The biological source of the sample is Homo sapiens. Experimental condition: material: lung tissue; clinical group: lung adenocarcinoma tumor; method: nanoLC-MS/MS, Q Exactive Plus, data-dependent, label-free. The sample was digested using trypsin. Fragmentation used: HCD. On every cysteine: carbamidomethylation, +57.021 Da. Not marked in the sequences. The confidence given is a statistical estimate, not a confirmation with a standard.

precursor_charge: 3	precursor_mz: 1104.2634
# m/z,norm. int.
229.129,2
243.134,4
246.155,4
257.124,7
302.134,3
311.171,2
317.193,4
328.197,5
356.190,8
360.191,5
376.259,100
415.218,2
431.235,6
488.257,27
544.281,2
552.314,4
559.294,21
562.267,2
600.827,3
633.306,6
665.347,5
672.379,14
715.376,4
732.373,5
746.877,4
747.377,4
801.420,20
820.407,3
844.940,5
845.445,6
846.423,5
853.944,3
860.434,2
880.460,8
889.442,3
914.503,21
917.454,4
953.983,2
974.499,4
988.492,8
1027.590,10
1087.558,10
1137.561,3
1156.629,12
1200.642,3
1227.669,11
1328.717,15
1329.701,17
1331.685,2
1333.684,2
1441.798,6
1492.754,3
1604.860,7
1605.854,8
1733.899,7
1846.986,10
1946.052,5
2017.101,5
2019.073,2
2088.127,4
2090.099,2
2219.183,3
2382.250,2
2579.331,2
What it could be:
* YRIGVGAPVYM(ox)AAVLEYLTAEILELAGNAAR 90%
PTMs: oxidation on M11
Elemental formula: C150H240N38O44S
Mass error: +7.6 ppm
Backbone bonds with an ion: 19 of 30
Protein: Core histone macro-H2A.1 (MACROH2A1, O75367)
Labelled peaks: {"y2-NH3": 229.129, "int. LE": 243.134, "y2": 246.155, "int. NAA": 257.124, "int. TAE": 302.134, "y3": 317.193, "int. LAGN": 356.190, "int. PVY": 360.191, "int. LTAE": 415.218, "y4": 431.235, "y5": 488.257, "y6": 559.294, "y7": 672.379, "y8": 801.420, "b16-H2O 2+": 844.940, "b16-NH3 2+": 845.445, "b16 2+": 853.944, "y9": 914.503, "y10": 1027.590, "y11": 1156.629, "y12": 1227.669, "y13": 1328.717, "y14": 1441.798, "y15": 1604.860, "y15 isotope": 1605.854, "y16": 1733.899, "y17": 1846.986, "y18": 1946.052, "y19": 2017.101, "y20": 2088.127}